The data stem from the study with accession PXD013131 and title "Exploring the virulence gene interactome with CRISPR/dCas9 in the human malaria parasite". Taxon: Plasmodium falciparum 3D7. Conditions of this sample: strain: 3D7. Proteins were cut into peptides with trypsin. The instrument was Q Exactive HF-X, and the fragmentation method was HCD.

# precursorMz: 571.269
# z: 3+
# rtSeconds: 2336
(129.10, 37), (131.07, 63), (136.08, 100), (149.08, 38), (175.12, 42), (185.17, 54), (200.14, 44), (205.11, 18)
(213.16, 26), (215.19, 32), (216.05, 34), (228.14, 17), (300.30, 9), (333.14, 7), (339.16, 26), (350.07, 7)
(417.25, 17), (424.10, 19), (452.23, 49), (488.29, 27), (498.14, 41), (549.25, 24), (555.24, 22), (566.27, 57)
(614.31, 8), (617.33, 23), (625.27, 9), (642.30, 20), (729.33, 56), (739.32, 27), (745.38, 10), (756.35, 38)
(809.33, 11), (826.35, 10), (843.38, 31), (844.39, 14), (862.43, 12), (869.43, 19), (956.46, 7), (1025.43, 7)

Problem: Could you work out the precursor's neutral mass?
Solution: Computed: 1710.785 Da. Method: (m/z − 1.00728) × 3.

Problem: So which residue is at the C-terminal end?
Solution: Arginine, R.

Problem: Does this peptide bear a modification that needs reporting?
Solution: No, none.

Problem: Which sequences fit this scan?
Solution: NLNHYNLNYNYNR
Confidence in the match: almost certain
Also possible: none in contention

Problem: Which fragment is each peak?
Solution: 136.08 is imm. Y, 566.27 is y4, 729.33 is y5, 452.23 is y3, 200.14 is a2, 175.12 is y1, 756.35 is b6, 843.38 is y6, 739.32 is b6-NH3, 549.25 is y4-NH3, 642.30 is b5, 869.43 is b7, 228.14 is b2, 826.35 is y6-NH3, 625.27 is b5-NH3, 956.46 is y7

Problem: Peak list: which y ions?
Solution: y1, y3, y4, y5, y6 and y7.

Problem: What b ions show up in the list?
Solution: b2, b5, b6 and b7.